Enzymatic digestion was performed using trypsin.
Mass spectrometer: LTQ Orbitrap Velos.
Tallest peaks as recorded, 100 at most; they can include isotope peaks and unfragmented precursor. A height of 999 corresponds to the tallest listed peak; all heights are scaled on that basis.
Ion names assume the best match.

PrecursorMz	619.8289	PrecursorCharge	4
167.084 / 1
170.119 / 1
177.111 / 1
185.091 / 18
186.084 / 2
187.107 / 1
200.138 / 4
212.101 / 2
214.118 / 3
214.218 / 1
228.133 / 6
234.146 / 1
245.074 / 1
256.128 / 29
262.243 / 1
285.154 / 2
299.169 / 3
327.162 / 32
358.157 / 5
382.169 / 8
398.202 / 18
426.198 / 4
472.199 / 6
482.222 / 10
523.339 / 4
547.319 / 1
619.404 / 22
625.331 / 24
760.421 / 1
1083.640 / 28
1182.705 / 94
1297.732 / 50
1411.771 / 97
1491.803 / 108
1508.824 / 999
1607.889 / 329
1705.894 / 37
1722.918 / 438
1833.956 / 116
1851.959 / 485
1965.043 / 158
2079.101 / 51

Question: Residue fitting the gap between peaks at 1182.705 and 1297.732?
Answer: Gap: 115.027 | Match: aspartate (D) | Residue mass: 115.027

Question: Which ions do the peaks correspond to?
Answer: 1508.824 is y12; 1851.959 is y15; 1722.918 is y14; 1607.889 is y13; 1965.043 is y16; 1833.956 is y15-18; 1491.803 is y12-17; 1411.771 is y11; 1182.705 is y9; 2079.101 is y17; 1297.732 is y10; 1705.894 is y14-17; 327.162 is b4; 256.128 is b3; 1083.640 is y8; 625.331 is b7; 398.202 is b5; 185.091 is b2; 472.199 is int NLED; 228.133 is a3; 358.157 is int LED; 426.198 is int DVPN; 214.118 is int AAA; 299.169 is a4; 212.101 is int PN; 285.154 is int AAAA; 245.074 is int ED

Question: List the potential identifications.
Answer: (ac)-AAAAANLEDVPNDVLFHELLRR
How sure: confident